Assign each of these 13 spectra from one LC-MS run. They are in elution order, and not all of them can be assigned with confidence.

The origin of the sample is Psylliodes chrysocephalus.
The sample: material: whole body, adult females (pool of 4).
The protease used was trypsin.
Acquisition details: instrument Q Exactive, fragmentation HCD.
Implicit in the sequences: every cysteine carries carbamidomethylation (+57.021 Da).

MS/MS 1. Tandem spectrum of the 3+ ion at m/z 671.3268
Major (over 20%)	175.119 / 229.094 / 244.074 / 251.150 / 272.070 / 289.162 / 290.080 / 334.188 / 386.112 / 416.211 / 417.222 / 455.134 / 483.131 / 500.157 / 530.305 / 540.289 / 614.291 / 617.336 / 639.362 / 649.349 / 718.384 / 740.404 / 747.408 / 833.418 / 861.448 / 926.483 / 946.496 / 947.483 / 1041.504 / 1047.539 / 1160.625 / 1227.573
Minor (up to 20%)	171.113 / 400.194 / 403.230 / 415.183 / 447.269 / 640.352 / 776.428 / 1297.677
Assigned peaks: 175.119 is y(1), 229.094 is internal NN, 251.150 is internal HI, 272.070 is b(2)-18, 289.162 is y(3), 290.080 is b(2), 334.188 is internal PVH, 386.112 is b(3)-18, 400.194 is y(4)-17, 417.222 is y(4), 447.269 is internal PVHI, 500.157 is b(4)-18, 530.305 is y(5), 617.336 is y(6), 649.349 is y(12)^2+, 718.384 is y(7), 747.408 is y(14)^2+, 833.418 is y(8), 861.448 is y(16)^2+, 946.496 is y(9), 1047.539 is y(10), 1160.625 is y(11), 1297.677 is y(12)
What it could be:
1. ECNNPVHITLDTSLQGGR with an M+1 precursor - 0.99
Modified residues: only the fixed ones

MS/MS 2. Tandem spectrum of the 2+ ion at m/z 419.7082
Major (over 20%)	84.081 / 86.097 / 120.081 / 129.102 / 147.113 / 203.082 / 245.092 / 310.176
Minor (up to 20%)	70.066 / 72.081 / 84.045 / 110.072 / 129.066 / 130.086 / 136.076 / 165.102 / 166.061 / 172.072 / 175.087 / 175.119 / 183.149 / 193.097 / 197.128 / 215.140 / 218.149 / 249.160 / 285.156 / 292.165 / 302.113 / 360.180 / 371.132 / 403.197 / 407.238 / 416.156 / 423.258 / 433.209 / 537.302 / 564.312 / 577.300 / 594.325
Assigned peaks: 84.081 is imm(K-17), 86.097 is imm(L/I), 120.081 is imm(F), 129.102 is y(1)-18, 130.086 is y(1)-17, 136.076 is imm(Y), 147.113 is y(1), 172.072 is internal GN, 245.092 is b(2), 285.156 is internal GNL, 292.165 is y(2)-18, 302.113 is b(3), 310.176 is y(2), 416.156 is b(4), 423.258 is y(3), 537.302 is y(4), 577.300 is y(5)-17, 594.325 is y(5)
What it could be:
1. FN[Ammonia-loss]GNLYK - 0.75

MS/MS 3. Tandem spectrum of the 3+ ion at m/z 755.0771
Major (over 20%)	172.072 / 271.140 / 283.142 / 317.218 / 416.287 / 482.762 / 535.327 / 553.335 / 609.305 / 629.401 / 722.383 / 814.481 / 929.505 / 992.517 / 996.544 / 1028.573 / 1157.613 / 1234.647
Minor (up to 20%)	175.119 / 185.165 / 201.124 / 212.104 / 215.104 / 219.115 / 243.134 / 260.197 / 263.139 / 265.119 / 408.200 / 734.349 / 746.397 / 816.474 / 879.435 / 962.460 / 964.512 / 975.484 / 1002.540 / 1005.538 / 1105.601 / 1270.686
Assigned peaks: 172.072 is b(2), 215.104 is internal VD, 243.134 is internal LE, 260.197 is y(2), 271.140 is b(3), 317.218 is y(3), 416.287 is y(4), 609.305 is b(11)-17^2+, 629.401 is y(6), 734.349 is b(7)-17, 814.481 is y(8), 879.435 is b(8), 929.505 is y(9), 975.484 is b(9)-17, 992.517 is b(9), 996.544 is y(18)^2+, 1028.573 is y(10), 1105.601 is b(10), 1157.613 is y(11), 1234.647 is b(11)
What it could be:
1. NGVLTEHQLLEVDGQNVVGLK with an M+1 precursor - 0.99
Modified residues: none

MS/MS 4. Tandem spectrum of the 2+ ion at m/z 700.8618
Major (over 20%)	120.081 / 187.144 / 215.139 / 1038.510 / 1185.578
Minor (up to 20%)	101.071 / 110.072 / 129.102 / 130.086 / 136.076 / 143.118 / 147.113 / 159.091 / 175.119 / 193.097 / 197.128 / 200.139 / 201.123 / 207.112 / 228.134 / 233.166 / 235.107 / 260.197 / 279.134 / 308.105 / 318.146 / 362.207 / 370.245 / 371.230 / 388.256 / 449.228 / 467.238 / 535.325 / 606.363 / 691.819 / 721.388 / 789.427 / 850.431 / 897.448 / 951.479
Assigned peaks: 101.071 is imm(Q), 120.081 is imm(F), 129.102 is y(1)-18, 130.086 is y(1)-17, 147.113 is y(1), 187.144 is a(2), 197.128 is b(2)-18, 207.112 is internal FS-28, 215.139 is b(2), 235.107 is internal FS, 260.197 is y(2), 362.207 is b(3), 370.245 is y(3)-18, 371.230 is y(3)-17, 388.256 is y(3), 467.238 is y(8)-18^2+, 535.325 is y(4), 606.363 is y(5), 721.388 is y(6), 850.431 is y(7), 951.479 is y(8), 1038.510 is y(9), 1185.578 is y(10)
What it could be:
1. TLFSTEDAFQLK with an M+1 precursor - 0.99
Modified residues: none

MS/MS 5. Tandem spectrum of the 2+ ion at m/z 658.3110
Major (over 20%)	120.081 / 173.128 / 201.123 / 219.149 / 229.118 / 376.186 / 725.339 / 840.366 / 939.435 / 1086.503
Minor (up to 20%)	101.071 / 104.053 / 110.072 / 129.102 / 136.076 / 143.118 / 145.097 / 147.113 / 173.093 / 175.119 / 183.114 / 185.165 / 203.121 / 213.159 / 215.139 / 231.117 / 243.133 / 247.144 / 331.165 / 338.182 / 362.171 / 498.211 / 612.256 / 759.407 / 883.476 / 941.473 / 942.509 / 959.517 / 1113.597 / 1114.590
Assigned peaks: 120.081 is imm(F), 136.076 is imm(Y), 175.119 is y(1), 201.123 is a(2), 219.149 is internal FV-28, 229.118 is b(2), 247.144 is internal FV, 338.182 is y(2), 362.171 is internal FVD, 376.186 is b(3), 498.211 is y(3), 612.256 is y(4), 725.339 is y(5), 840.366 is y(6), 939.435 is y(7), 1086.503 is y(8)
What it could be:
1. DIFVDINCYR with an M+1 precursor - 0.99
Modified residues: only the fixed ones

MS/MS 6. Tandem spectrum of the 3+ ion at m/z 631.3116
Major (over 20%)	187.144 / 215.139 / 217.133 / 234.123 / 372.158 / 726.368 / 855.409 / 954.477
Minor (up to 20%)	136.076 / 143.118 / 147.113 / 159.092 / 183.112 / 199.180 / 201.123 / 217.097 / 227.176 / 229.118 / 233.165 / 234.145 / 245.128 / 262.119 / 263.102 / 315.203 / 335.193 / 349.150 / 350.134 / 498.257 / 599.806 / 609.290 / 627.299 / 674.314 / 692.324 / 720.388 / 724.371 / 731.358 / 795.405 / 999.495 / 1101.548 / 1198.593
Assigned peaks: 136.076 is imm(Y), 147.113 is y(1), 187.144 is a(2), 201.123 is internal VE-28, 215.139 is b(2), 217.133 is internal PF-28, 229.118 is internal VE, 234.145 is y(2), 245.128 is internal PF, 263.102 is internal FD, 335.193 is y(3), 350.134 is internal FDS, 498.257 is y(4), 599.806 is y(10)^2+, 609.290 is y(5)-18, 627.299 is y(5), 674.314 is b(6)-18, 692.324 is b(6), 726.368 is y(6), 855.409 is y(7), 954.477 is y(8), 1101.548 is y(9), 1198.593 is y(10)
What it could be:
1. TIFDSQPFVEVEYTSK with an M+2 precursor - 0.99
Modified residues: none

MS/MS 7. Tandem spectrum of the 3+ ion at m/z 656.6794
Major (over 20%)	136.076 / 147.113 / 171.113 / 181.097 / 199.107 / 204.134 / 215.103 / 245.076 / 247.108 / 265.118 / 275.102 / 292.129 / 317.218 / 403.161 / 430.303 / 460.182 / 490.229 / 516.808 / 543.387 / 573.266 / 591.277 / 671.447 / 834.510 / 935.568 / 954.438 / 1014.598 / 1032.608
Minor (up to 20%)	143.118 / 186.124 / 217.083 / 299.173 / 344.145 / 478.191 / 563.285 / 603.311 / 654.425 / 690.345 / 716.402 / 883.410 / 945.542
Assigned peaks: 136.076 is imm(Y), 143.118 is internal GL-28, 147.113 is y(1), 171.113 is internal GL, 181.097 is internal PT-18, 186.124 is y(2)-18, 199.107 is internal PT, 204.134 is y(2), 215.103 is internal VD, 217.083 is internal DE-28, 245.076 is internal DE, 265.118 is a(2), 275.102 is b(2)-18, 292.129 is internal YQ, 299.173 is internal QGL, 317.218 is y(3), 344.145 is internal VDE, 403.161 is b(3)-18, 430.303 is y(4), 460.182 is b(4)-18, 478.191 is b(4), 490.229 is internal PTYQ, 516.808 is y(9)^2+, 543.387 is y(5), 563.285 is a(5), 573.266 is b(5)-18, 591.277 is b(5), 603.311 is internal PTYQI, 654.425 is y(6)-17, 671.447 is y(6), 690.345 is b(6), 716.402 is internal PTYQIL, 834.510 is y(7), 1014.598 is y(9)-18, 1032.608 is y(9)
What it could be:
1. EYQGLVDEPTYQILLGK with an M+2 precursor - 0.99
Modified residues: none

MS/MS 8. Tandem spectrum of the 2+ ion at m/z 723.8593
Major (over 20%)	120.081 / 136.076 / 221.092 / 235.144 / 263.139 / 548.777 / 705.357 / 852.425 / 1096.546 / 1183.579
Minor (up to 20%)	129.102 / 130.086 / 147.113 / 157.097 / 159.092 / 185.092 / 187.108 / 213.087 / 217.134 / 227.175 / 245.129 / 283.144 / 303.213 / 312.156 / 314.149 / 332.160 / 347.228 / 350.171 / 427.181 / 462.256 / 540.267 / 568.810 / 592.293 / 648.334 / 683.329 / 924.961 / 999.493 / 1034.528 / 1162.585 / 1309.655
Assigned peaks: 120.081 is imm(F), 129.102 is y(1)-18, 130.086 is y(1)-17, 136.076 is imm(Y), 147.113 is y(1), 157.097 is internal SP-28, 159.092 is imm(W), 185.092 is internal SP, 187.108 is internal VS, 235.144 is a(2), 245.129 is b(2)-18, 263.139 is b(2), 332.160 is b(3)-18, 347.228 is y(3), 350.171 is b(3), 462.256 is y(4), 540.267 is y(9)-17^2+, 548.777 is y(9)^2+, 592.293 is y(10)^2+, 648.334 is y(5), 705.357 is y(6), 852.425 is y(7), 999.493 is y(8), 1096.546 is y(9), 1183.579 is y(10)
What it could be:
1. YVSPFFGWDSLK with an M+1 precursor - 0.99
Modified residues: none

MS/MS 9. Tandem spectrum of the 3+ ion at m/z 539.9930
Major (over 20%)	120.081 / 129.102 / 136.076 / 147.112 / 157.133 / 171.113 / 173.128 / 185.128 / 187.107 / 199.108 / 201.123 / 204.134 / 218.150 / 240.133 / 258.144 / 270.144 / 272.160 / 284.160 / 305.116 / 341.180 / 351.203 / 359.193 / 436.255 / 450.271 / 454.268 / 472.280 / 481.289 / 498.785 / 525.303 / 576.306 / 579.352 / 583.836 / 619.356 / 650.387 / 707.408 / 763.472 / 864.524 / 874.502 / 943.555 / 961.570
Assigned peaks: 120.081 is imm(F), 129.102 is y(1)-18, 147.112 is y(1), 157.133 is internal AI-28, 171.113 is internal VA, 173.128 is a(2), 185.128 is internal AI, 199.108 is internal PT, 201.123 is b(2), 218.150 is y(2), 270.144 is internal APT, 272.160 is internal TVA, 284.160 is b(3)-18, 359.193 is internal STVA, 454.268 is b(5)-18, 472.280 is b(5), 481.289 is y(9)^2+, 579.352 is y(5), 650.387 is y(6), 763.472 is y(7), 864.524 is y(8), 943.555 is y(9)-18, 961.570 is y(9)
What it could be:
1. ISTVAIAPTLATFLAK with an M+1 precursor - 0.99
Modified residues: none

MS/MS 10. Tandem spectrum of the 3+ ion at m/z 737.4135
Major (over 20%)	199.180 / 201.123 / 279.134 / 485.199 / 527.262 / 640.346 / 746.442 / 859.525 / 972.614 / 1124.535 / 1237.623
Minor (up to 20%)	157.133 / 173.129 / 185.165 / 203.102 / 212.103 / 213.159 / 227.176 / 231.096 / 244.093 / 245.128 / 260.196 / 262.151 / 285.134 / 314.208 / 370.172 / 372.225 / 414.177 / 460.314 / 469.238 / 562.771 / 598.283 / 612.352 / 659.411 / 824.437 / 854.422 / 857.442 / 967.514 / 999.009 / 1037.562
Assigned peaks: 173.129 is internal LS-28, 185.165 is internal VL-28, 199.180 is internal LL-28, 201.123 is internal LS, 213.159 is internal VL, 227.176 is internal LL, 244.093 is internal QD, 260.196 is y(2), 285.134 is b(2), 314.208 is internal ILS, 370.172 is internal PSGQ, 414.177 is b(3), 460.314 is y(4), 485.199 is internal PSGQD, 527.262 is b(4), 562.771 is b(10)^2+, 598.283 is internal PSGQDL, 612.352 is a(5), 640.346 is b(5), 659.411 is y(6), 746.442 is y(7), 824.437 is b(7), 859.525 is y(8), 972.614 is y(9), 1124.535 is b(10), 1237.623 is b(11)
What it could be:
1. HFELLPSGQDLILSAQTVLK with an M+1 precursor - 0.99
Modified residues: none

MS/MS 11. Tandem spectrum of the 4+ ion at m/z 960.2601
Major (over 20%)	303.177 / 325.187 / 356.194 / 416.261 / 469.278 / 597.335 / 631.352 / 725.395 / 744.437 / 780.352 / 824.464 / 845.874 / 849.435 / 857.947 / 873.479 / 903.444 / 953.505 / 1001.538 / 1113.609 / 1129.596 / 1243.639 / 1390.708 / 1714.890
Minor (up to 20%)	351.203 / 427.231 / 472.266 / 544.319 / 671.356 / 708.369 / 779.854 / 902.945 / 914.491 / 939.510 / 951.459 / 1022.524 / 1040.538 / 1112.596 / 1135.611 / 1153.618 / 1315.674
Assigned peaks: 303.177 is y(2), 325.187 is internal PQV, 356.194 is b(3), 416.261 is y(3), 427.231 is internal QLGQ, 469.278 is b(4), 544.319 is y(4), 597.335 is b(5), 631.352 is y(5), 708.369 is b(6)-17, 725.395 is b(6), 744.437 is y(6), 824.464 is b(7), 849.435 is y(14)-17^2+, 857.947 is y(14)^2+, 873.479 is y(7), 914.491 is y(15)^2+, 953.505 is b(8), 1001.538 is y(8), 1022.524 is b(9)-18, 1040.538 is b(9), 1129.596 is y(9), 1135.611 is b(10)-18, 1153.618 is b(10), 1243.639 is y(10), 1390.708 is y(11), 1714.890 is y(14)
What it could be:
1. VQQLQQVESLGQLGQQLMIPQVFNQQEISQLQR with an M+2 precursor - 0.98
Modified residues: none

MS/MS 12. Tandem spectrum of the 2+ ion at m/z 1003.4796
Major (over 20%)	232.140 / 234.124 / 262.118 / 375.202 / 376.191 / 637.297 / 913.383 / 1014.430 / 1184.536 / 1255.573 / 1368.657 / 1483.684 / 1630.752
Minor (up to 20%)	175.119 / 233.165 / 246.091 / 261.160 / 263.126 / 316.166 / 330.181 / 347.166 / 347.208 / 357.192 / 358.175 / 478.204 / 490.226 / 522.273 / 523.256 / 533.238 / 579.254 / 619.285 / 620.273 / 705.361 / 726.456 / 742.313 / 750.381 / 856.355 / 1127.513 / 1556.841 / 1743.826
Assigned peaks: 175.119 is y(1), 232.140 is y(2), 233.165 is internal FL-28, 234.124 is a(2), 261.160 is internal FL, 262.118 is b(2), 347.166 is y(3), 347.208 is a(3), 357.192 is b(3)-18, 358.175 is b(3)-17, 375.202 is b(3), 478.204 is y(4), 522.273 is b(4), 523.256 is internal FLFD, 579.254 is y(5), 619.285 is b(5)-18, 620.273 is b(5)-17, 637.297 is b(5), 742.313 is y(6), 750.381 is b(6), 856.355 is y(7), 913.383 is y(8), 1014.430 is y(9), 1127.513 is y(10), 1184.536 is y(11), 1255.573 is y(12), 1368.657 is y(13), 1483.684 is y(14), 1630.752 is y(15), 1743.826 is y(16)
What it could be:
1. NFLFDIAGLTGNYTMDGR with an M+1 precursor - 0.99
Modified residues: none

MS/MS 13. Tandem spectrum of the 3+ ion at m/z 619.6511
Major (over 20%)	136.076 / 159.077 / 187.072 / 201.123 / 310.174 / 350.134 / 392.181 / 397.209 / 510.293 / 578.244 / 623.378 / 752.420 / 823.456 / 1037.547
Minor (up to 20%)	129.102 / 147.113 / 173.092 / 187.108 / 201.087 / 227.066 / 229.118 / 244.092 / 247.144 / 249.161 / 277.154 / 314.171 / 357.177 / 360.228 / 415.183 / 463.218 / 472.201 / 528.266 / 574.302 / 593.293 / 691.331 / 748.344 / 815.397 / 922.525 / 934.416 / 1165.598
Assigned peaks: 129.102 is y(1)-18, 136.076 is imm(Y), 147.113 is y(1), 159.077 is a(2), 173.092 is internal AE-28, 187.072 is b(2), 201.087 is internal AE, 201.123 is internal IS, 229.118 is internal ID, 244.092 is internal QD, 249.161 is internal YI-28, 277.154 is internal YI, 310.174 is y(2), 314.171 is internal AEL, 350.134 is b(3), 357.177 is internal DIQ, 392.181 is internal YID, 397.209 is y(3), 415.183 is internal DVAE, 463.218 is b(4), 472.201 is internal DIQD, 510.293 is y(4), 574.302 is y(10)-18^2+, 578.244 is b(5), 623.378 is y(5), 691.331 is b(6), 752.420 is y(6), 823.456 is y(7), 922.525 is y(8), 934.416 is b(8), 1037.547 is y(9), 1165.598 is y(10)
What it could be:
1. DAYIDIQDVAELISYK with an M+1 precursor - 0.99
Modified residues: none